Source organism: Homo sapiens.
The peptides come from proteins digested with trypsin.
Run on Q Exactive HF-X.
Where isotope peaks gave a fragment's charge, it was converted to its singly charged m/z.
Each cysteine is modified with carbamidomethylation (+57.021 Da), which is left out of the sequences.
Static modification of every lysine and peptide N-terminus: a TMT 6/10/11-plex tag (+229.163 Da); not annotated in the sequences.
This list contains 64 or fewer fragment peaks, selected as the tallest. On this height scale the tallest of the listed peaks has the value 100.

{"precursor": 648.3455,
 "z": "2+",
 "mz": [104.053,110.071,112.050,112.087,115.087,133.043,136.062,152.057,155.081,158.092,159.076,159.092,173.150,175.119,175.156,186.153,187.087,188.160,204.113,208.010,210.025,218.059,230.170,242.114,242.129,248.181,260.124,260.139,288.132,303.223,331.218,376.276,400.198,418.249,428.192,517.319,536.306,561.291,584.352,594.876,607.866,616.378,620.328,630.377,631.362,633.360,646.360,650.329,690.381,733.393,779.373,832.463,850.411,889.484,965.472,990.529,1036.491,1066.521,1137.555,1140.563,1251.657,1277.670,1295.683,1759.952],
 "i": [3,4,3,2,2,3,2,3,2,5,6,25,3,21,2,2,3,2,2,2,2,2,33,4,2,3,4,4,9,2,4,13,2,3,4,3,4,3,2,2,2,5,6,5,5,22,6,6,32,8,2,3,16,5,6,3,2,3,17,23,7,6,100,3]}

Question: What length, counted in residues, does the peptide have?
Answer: Peptide length = 10 residues.

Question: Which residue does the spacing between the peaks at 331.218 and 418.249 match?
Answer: Spacing 87.031 -> serine (S), residue mass 87.032.

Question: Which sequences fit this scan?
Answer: TSVESVGTMR
Est. probability: 99%

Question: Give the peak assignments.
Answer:
m/z 104.053: Imm-M
m/z 112.087: Imm-R-17
m/z 158.092: y1-17
m/z 175.119: y1
m/z 230.170: intact tag
m/z 303.223: a1
m/z 331.218: b1
m/z 418.249: b2
m/z 517.319: b3
m/z 646.360: b4
m/z 650.329: y6
m/z 733.393: b5
m/z 779.373: y7
m/z 832.463: b6
m/z 889.484: b7
m/z 965.472: y9
m/z 990.529: b8
m/z 1295.683: prec

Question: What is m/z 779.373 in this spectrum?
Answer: The ion observed at m/z 779.373 is y7. It represents the last 7 residues (ESVGTMR), charge 1+.

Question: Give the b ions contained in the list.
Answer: b1, b2, b3, b4, b5, b6, b7 and b8.

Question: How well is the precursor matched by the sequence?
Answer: Referenced to the computed m/z of 648.3450, the error is +0.8 ppm.

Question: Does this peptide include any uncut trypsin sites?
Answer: Zero.